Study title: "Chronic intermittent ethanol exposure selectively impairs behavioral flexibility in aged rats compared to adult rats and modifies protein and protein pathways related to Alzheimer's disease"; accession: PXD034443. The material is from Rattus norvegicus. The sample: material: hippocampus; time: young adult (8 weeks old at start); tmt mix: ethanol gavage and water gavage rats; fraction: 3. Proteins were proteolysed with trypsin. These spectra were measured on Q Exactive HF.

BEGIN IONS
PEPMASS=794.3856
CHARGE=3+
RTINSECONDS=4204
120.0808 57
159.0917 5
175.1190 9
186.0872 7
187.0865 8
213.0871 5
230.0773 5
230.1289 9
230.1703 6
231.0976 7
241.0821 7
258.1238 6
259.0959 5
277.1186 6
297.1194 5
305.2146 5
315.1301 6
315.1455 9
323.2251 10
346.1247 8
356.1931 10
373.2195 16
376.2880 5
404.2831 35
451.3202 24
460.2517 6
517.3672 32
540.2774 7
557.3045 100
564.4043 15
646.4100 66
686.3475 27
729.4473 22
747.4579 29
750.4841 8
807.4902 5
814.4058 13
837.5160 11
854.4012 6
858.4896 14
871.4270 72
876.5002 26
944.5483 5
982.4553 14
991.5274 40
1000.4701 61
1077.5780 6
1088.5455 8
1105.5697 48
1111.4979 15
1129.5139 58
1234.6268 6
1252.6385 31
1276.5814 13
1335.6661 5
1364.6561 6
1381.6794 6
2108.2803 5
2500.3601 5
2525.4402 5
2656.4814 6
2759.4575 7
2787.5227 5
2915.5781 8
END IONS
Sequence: (tmtpro)-VLETEN(deam)NFEEGQEPSPTR, highly likely, 95%
Modifications: a TMTpro tag on the N-terminus and deamidation on N6
Chemical formula: C95[13C]7H158N24[15N]2O39
Error: -0.2 ppm
Matched intensity: 84%
Bond coverage: 16 of 17
From protein: Microtubule-actin cross-linking factor 1 (Macf1, D3ZHV2)
Taxon: Rattus norvegicus
Residues the ladder does not order: P16-T17
Marked peaks: 120.0808 is immonium F, 175.1190 is y1+, 186.0872 is internal GQ, 213.0871 is internal ET-H2O, 230.0773 is internal N(deam)N, 231.0976 is internal ET, 277.1186 is internal FE, 297.1194 is internal EGQ-H2O, 305.2146 is tag ion, 315.1301 is internal EGQ, 346.1247 is internal TEN(deam), 356.1931 is y3-NH3+, 373.2195 is y3+, 376.2880 is a1+, 404.2831 is b1+, 460.2517 is y4+, 517.3672 is b2+, 540.2774 is y5-NH3+, 557.3045 is y5+, 646.4100 is b3+, 686.3475 is y6+, 729.4473 is b4-H2O+, 747.4579 is b4+, 814.4058 is y7+, 854.4012 is y8-NH3+, 858.4896 is b5-H2O+, 871.4270 is y8+, 876.5002 is b5+, 982.4553 is y9-H2O+, 991.5274 is b6+, 1000.4701 is y9+, 1077.5780 is a7+, 1088.5455 is b7-NH3+, 1105.5697 is b7+, 1111.4979 is y10-H2O+, 1129.5139 is y10+, 1234.6268 is b8-H2O+, 1252.6385 is b8+, 1276.5814 is y11+, 1364.6561 is b9-NH3+, 1381.6794 is b9+